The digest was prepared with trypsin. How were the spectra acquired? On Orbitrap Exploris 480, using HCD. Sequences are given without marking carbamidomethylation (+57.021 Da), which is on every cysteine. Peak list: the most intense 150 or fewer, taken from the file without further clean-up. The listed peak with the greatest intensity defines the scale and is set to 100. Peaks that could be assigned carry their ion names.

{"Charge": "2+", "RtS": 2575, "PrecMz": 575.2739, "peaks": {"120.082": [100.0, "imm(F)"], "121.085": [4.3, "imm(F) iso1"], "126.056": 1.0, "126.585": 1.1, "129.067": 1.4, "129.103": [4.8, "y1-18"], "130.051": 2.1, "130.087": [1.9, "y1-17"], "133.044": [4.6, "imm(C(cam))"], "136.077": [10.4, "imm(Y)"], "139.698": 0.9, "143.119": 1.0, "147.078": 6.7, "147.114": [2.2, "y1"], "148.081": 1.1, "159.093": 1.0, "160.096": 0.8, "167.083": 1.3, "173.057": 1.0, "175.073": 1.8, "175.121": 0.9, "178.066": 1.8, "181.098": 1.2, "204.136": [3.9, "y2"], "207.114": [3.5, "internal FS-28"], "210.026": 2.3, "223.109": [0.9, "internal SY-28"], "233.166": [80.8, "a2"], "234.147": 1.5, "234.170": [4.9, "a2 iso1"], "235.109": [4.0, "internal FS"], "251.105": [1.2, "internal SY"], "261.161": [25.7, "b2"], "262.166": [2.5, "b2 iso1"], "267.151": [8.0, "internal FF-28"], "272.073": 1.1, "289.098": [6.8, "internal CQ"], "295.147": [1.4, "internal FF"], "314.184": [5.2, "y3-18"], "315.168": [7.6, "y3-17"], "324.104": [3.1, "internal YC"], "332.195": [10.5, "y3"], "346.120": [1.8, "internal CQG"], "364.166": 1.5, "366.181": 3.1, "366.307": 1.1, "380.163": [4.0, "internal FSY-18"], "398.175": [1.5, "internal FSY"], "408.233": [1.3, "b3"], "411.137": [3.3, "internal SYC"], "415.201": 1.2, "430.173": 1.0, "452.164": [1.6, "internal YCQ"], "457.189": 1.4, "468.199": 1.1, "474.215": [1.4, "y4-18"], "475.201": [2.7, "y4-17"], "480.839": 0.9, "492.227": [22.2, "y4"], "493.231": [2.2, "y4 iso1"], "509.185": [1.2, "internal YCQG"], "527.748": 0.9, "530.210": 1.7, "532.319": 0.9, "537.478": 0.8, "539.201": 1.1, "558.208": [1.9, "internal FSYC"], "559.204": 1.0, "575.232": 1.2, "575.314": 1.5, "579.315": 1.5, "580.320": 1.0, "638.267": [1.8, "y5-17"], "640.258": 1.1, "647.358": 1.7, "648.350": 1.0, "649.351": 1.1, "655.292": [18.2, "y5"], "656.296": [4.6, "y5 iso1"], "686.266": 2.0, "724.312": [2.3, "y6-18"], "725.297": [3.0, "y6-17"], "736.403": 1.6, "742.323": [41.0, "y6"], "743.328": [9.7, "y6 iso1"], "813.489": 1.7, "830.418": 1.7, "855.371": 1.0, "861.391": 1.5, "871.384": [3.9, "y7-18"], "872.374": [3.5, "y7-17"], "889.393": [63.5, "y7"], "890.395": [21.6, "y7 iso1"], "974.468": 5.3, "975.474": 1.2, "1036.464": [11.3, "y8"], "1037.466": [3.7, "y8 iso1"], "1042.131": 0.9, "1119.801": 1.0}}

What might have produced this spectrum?
LFFSYCQGK (prob. 99%)

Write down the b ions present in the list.
b2 and b3.